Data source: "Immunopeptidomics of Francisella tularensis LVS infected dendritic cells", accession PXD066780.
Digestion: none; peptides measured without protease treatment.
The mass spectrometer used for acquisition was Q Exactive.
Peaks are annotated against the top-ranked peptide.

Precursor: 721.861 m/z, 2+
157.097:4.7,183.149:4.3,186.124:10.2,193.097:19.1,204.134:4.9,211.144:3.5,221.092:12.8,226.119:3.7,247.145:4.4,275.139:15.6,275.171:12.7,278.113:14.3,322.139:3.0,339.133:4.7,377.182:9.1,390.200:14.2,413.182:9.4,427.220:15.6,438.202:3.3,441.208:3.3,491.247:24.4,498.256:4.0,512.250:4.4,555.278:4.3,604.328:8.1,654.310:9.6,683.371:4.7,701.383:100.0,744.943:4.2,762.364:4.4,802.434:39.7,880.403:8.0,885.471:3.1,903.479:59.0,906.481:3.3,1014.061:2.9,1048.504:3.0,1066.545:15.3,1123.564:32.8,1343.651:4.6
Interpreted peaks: 701.38 (y7), 903.48 (y9), 802.43 (y8), 1123.56 (y11), 491.25 (y5), 193.10 (int. GY-CO), 427.22 (int. PLTD), 1066.55 (y10), 278.11 (int. GYG), 390.20 (y4), 221.09 (int. GY), 275.17 (y3), 186.12 (y2-H2O), 377.18 (b4), 604.33 (y6), 204.13 (y2), 683.37 (y7-H2O), 157.10 (b2), 1343.65 (y13), 183.15 (int. PL-CO), 555.28 (int. PLTDAG), 498.26 (int. PLTDA), 211.14 (int. PL), 885.47 (y9-H2O), 322.14 (int. GYT)
Assignment: VGYGYTTPLTDAGK, very strong, 99%
Monoisotopic mass: 1441.7089 Da
Intensity explained: 84%
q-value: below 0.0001
Protein match: Potassium channel subfamily K member 6 (Kcnk6, Q3TBV4)
Species: Mus musculus
Neutral mass: 1441.707 Da
Residues the ladder does not order: G13-K14